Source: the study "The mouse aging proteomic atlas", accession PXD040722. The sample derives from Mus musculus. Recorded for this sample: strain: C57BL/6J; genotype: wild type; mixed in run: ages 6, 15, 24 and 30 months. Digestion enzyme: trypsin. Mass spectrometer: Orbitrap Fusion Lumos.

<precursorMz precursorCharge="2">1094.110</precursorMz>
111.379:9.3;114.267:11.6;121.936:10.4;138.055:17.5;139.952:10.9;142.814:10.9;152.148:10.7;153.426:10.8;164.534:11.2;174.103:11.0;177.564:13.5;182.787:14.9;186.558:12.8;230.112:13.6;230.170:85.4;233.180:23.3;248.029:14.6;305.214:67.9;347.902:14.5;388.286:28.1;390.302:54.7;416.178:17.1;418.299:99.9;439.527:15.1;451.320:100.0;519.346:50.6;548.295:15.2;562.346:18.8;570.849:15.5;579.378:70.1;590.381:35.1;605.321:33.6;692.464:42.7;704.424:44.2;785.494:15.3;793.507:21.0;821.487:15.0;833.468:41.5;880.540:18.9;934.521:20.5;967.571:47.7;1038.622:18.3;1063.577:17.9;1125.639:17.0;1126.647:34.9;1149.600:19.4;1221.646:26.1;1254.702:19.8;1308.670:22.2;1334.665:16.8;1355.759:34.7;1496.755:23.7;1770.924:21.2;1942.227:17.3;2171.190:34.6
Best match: [+304.2071]-LTANETQSASSTLQK[+304.2071] (firm)
Calculated monoisotopic mass: 2186.2040 Da
Explained intensity: 54%
Backbone bonds with an ion: 14 of 14
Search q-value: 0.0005
Measured neutral mass: 2186.205 Da
Order not fixed by the main ion series: none
Annotated peaks: {"int TQ": 230.112, "whole tag": 305.214, "a1": 390.302, "int TANE": 416.178, "b1": 418.299, "y1": 451.320, "b2": 519.346, "y2-NH3": 562.346, "y2": 579.378, "b3": 590.381, "y3": 692.464, "b4": 704.424, "y4": 793.507, "b5": 833.468, "y5": 880.540, "b6": 934.521, "y6": 967.571, "y7": 1038.622, "y8": 1125.639, "b8": 1149.600}